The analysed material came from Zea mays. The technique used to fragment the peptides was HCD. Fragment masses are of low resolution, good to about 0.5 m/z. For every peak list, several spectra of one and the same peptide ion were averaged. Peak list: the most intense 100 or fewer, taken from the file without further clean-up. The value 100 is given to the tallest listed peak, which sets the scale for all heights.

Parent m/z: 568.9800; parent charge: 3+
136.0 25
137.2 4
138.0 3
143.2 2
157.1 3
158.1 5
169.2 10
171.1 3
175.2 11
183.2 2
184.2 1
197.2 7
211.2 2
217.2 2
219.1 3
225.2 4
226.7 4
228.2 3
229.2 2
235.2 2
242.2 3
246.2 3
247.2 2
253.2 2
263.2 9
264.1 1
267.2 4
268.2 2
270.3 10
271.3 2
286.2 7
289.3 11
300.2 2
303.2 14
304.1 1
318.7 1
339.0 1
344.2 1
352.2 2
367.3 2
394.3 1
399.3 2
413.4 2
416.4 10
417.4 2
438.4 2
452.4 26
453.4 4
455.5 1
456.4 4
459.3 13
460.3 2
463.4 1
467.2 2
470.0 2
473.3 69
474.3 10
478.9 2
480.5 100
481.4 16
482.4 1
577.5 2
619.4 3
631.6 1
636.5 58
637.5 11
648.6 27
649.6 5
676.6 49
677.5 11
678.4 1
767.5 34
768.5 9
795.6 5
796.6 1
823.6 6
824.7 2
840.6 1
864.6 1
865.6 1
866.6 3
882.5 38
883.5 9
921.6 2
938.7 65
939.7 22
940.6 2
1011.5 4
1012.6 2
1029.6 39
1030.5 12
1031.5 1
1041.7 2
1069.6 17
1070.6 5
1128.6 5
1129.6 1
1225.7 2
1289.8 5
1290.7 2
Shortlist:
1. RIPIPVFDMYGIGAR - almost certain
Monoisotopic mass: 1703.9181 Da
Labelled peaks: y1 at 175.2 | y2 at 246.2 | y3 at 303.2 | y4 at 416.4 | y5 at 473.3 | y6 at 636.5 | y7 at 767.5 | y8 at 882.5 | y9 at 1029.6 | y10 at 1128.6 | y11 at 1225.7 | b2 at 270.3 | b4 at 480.5 | b5 at 577.5 | b5^2+ at 289.3 | b6 at 676.6 | b7 at 823.6 | b8 at 938.7 | b8^2+ at 470.0 | b9 at 1069.6 | b11 at 1289.8 | y1-H2O at 157.1 | y1-NH3 at 158.1 | y2-H2O at 228.2 | y3-NH3 at 286.2 | y4-NH3 at 399.3 | y5-NH3 at 456.4 | y6-NH3 at 619.4 | y9-H2O at 1011.5 | b8-NH3 at 921.6 | a2 at 242.2 | a4 at 452.4 | a6 at 648.6 | y4 13C at 417.4 | y5 13C at 474.3 | b4 13C at 481.4 | y6 13C at 637.5 | b6 13C at 677.5 | y7 13C at 768.5 | b7 13C at 824.7 | y8 13C at 883.5 | b8 13C at 939.7 | y9-H2O 13C at 1012.6 | y9 13C at 1030.5 | b9 13C at 1070.6 | y10 13C at 1129.6 | b11 13C at 1290.7